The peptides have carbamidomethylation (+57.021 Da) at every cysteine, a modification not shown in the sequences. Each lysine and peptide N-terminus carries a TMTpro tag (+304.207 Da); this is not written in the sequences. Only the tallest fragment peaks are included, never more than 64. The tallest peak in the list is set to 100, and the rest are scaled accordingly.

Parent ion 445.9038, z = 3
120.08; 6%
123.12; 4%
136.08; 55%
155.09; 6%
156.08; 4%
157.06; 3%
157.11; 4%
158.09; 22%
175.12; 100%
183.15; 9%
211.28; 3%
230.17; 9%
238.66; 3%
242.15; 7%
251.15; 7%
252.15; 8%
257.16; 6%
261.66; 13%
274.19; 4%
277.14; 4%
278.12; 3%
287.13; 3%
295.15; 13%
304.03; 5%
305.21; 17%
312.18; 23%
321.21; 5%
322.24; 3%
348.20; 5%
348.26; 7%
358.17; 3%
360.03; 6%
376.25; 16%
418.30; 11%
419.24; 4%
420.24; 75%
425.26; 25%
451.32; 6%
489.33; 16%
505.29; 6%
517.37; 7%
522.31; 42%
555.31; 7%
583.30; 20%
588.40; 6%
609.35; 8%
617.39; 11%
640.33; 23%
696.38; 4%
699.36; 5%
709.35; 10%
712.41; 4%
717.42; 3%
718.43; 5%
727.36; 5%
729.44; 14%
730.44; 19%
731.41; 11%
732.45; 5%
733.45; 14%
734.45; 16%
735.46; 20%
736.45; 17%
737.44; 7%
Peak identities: 175.12 = y1, 312.18 = y2, 425.26 = y3, 522.31 = y4, 261.66 = y4++, 609.35 = y5, 696.38 = y6, 420.24 = b1, 583.30 = b2, 640.33 = b3, 727.36 = b4, 157.11 = y1-H2O, 158.09 = y1-NH3, 295.15 = y2-NH3, 505.29 = y4-NH3, 709.35 = b4-H2O, 555.31 = a2, 699.36 = a4, 251.15 = internal LH, 348.20 = internal PLH, 136.08 = Y immonium, 305.21 = tag ion
Peptide matches:
1. DYGSSPLHR (99%)
PTMs: only the fixed ones; Precursor mass error: -0.6 ppm; Bond coverage: 8 of 8; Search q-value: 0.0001; Precursor neutral mass: 1334.690 Da; Stretches of unproven order: none

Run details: Sample organism: Rattus norvegicus. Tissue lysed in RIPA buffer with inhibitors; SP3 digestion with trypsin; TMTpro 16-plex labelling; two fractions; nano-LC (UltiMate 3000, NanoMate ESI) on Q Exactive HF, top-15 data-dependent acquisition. The sample: strain: Wistar (RjHan:WI), male; material: liver; fraction: 2. Proteolysis: trypsin. Instrument used: Q Exactive HF. Fragmentation used: HCD.